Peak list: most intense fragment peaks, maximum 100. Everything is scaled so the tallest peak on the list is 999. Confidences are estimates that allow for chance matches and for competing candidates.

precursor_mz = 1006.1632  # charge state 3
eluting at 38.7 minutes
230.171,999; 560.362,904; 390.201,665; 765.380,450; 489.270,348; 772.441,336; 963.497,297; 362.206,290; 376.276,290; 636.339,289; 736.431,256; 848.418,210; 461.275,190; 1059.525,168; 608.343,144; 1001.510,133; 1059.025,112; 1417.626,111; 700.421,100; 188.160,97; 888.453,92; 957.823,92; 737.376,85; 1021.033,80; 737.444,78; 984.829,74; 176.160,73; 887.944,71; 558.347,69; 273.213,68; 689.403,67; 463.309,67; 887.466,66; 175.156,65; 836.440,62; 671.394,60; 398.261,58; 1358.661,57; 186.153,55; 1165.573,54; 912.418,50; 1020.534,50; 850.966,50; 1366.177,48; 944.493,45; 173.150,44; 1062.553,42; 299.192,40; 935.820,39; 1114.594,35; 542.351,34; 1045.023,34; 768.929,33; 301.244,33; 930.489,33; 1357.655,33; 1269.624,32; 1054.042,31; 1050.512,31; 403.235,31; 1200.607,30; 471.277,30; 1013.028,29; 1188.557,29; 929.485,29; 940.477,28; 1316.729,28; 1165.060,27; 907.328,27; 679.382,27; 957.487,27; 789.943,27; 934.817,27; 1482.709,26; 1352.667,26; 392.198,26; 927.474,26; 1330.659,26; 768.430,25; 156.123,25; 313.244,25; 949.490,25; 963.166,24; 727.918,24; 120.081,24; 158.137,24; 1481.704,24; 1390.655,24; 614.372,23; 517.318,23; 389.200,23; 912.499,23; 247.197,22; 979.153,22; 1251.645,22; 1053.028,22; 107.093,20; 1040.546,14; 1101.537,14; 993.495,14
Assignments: 230.171: cleaved tag, 560.362: y3, 390.201: b1, 765.380: b4, 489.270: b2, 772.441: y5-CH4SO, 362.206: a1, 376.276: y1, 636.339: b3, 736.431: y9-CH4SO^2+, 848.418: b5-CH4SO, 461.275: a2, 608.343: a3, 1001.510: y7-CH4SO, 1417.626: b10-CH4SO, 700.421: internal-NDK(tmt)L, 1021.033: y14-CH4SO^2+, 984.829: prec-CH4SO^3+, 689.403: y4, 463.309: y2, 887.466: y6-CH4SO, 836.440: y5, 671.394: y4-H2O, 912.418: b5, 1114.594: y8-CH4SO, 542.351: y3-H2O, 768.929: y9^2+ M+1, 1188.557: b8-CH4SO, 927.474: internal-PNENDK(tmt), 768.430: y9^2+, 120.081: F immonium, 1053.028: y14^2+
Suggested sequence: (tmt)-C(cam)VFEM(ox)PNENDK(tmt)LNDM(ox)EPSK(tmt), 99%
Calculated mass: 3015.4596 Da | Precursor error: +2.7 ppm | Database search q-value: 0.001 | Source protein: Vesicle-associated membrane protein-associated protein A (Vapa, Q9WV55) | Position in protein: 128-146 | Taxon: Mus musculus | Precursor neutral mass: 3015.468 Da | Order not fixed by the main ion series: P6-D10, K11-D14

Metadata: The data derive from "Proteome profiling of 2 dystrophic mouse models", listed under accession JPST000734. Biological source: Mus musculus. Recorded for this sample: strain: C57BL/6 background; material: tibialis anterior muscle; health: mixed: healthy and Duchenne muscular dystrophy models; multiplexed genotypes: wild type, mdx, mdx52 (3 mice each); fraction: IEF fraction 32. Proteins were subjected to digestion with trypsin. Mass spectrometer: Q Exactive. Fragmentation method: HCD.